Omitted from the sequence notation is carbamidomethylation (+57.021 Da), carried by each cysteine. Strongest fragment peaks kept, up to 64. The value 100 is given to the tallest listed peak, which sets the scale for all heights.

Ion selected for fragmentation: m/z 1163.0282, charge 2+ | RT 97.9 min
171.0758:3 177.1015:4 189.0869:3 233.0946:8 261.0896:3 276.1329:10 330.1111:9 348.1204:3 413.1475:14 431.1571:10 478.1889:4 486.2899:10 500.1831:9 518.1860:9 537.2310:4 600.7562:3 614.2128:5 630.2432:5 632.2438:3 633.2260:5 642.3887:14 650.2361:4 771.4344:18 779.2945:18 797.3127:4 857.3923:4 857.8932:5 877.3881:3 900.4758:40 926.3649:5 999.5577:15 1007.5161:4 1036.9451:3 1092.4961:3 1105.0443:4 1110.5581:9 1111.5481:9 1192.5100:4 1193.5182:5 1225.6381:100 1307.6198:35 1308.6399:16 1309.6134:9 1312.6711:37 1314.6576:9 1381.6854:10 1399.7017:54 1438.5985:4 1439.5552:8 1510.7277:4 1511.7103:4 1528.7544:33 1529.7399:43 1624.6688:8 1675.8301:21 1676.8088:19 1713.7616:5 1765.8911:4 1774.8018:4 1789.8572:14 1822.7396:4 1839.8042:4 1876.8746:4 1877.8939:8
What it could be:
- EMSTSNFESSPEVEERPAVSL (99%)
Monoisotopic mass: 2324.0478 Da
Intensity explained: 66%
Source protein: Serine/arginine repetitive matrix protein 2 (SRRM2, Q9UQ35)
Species: Homo sapiens
Assignments:
171.0758 3 ST-H2O internal
177.1015 4 n/a
189.0869 3 ST internal
233.0946 8 a2
261.0896 3 b2
276.1329 10 n/a
330.1111 9 b3-H2O
348.1204 3 b3
413.1475 14 n/a
431.1571 10 b4-H2O
478.1889 4 SNFE internal
486.2899 10 y5
500.1831 9 n/a
518.1860 9 b5-H2O
537.2310 4 n/a
600.7562 3 n/a
614.2128 5 n/a
630.2432 5 n/a
632.2438 3 b6-H2O
633.2260 5 b6-NH3
642.3887 14 y6
650.2361 4 b6
771.4344 18 y7
779.2945 18 b7-H2O
797.3127 4 b7
857.3923 4 n/a
857.8932 5 n/a
877.3881 3 n/a
900.4758 40 y8
926.3649 5 b8
999.5577 15 y9
1007.5161 4 n/a
1036.9451 3 n/a
1092.4961 3 n/a
1105.0443 4 n/a
1110.5581 9 y10-H2O
1111.5481 9 y10-NH3
1192.5100 4 n/a
1193.5182 5 n/a
1225.6381 100 y11
1307.6198 35 n/a
1308.6399 16 n/a
1309.6134 9 n/a
1312.6711 37 y12
1314.6576 9 n/a
1381.6854 10 y13-H2O
1399.7017 54 y13
1438.5985 4 n/a
1439.5552 8 n/a
1510.7277 4 y14-H2O
1511.7103 4 y14-NH3
1528.7544 33 y14
1529.7399 43 n/a
1624.6688 8 n/a
1675.8301 21 y15
1676.8088 19 n/a
1713.7616 5 n/a
1765.8911 4 n/a
1774.8018 4 n/a
1789.8572 14 y16
1822.7396 4 b16-NH3
1839.8042 4 n/a
1876.8746 4 y17
1877.8939 8 y17 isotope

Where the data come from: Biological source: Homo sapiens. Fragmentation | HCD.